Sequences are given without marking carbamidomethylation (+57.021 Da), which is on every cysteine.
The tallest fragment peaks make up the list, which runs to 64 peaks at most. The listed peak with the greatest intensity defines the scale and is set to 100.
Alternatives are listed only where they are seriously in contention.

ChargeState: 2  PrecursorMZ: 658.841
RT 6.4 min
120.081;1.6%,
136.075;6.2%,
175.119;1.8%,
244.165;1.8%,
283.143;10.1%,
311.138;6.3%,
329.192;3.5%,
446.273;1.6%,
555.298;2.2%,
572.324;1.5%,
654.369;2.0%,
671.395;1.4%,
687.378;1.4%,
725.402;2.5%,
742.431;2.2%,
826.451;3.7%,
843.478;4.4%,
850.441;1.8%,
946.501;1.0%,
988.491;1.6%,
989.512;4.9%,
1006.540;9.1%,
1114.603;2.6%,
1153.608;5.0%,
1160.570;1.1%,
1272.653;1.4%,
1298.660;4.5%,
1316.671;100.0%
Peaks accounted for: y1 (175.119), y3 (329.192), y5 (572.324), y6 (671.395), y9 (1006.540), y10 (1153.608), b2 (311.138), b8 (988.491), y5-NH3 (555.298), y6-NH3 (654.369), y9-NH3 (989.512), a2 (283.143), p (1316.671), imm F (120.081), imm Y (136.075)
Potential peptides:
1) YFFTSVSRPGR	very high, 99%
Mods: none
Theoretical neutral mass: 1315.6673 Da
Bonds covered: 6 of 10
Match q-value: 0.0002

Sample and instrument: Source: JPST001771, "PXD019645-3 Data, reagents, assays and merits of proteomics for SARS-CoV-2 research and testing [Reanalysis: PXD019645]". Sample conditions: material: cells. The protease here was trypsin. Run on Orbitrap Fusion Lumos.